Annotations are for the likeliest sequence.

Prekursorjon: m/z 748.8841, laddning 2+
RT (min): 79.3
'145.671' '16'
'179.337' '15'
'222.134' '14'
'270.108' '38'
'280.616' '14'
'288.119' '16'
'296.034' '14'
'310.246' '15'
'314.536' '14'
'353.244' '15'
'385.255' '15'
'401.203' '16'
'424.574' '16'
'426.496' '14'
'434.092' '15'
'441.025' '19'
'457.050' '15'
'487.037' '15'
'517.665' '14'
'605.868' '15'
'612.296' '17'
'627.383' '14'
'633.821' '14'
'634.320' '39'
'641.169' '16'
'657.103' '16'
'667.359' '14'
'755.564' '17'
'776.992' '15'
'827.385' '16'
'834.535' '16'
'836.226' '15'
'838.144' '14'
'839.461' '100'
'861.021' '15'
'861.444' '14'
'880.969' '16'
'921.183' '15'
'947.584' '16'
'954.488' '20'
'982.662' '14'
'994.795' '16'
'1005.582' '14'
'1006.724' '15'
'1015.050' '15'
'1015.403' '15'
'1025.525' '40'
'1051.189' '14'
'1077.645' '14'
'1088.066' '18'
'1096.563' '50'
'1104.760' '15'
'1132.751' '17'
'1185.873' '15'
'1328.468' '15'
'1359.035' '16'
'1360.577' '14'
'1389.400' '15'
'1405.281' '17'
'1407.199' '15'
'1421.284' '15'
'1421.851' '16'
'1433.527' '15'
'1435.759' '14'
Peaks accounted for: 270.108 -> b3-H2O+, 288.119 -> b3+, 385.255 -> y3+, 401.203 -> b4+, 627.383 -> y5+, 839.461 -> y7+, 954.488 -> y8+, 1025.525 -> y9+, 1096.563 -> y10+
Peptide call: ASELAADPDLEPLR (0.99)
Mods: none | Chemical formula: C64H105N17O24 | Mass error: +1.2 ppm | Backbone bonds with an ion: 7 of 13 | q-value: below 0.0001 | Organism: Chlamydomonas reinhardtii | Stretches of unproven order: A1-E3, P8-D9, L10-E11, P12-R14

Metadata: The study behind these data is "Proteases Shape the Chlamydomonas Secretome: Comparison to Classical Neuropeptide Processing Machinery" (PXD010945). This sample is of Chlamydomonas reinhardtii origin. Sample conditions: material: soluble secretome of mating gametes; extract: SDS-PAGE gel slice, tryptic digest. Proteolysis: trypsin. Mass spectrometer: Orbitrap Fusion.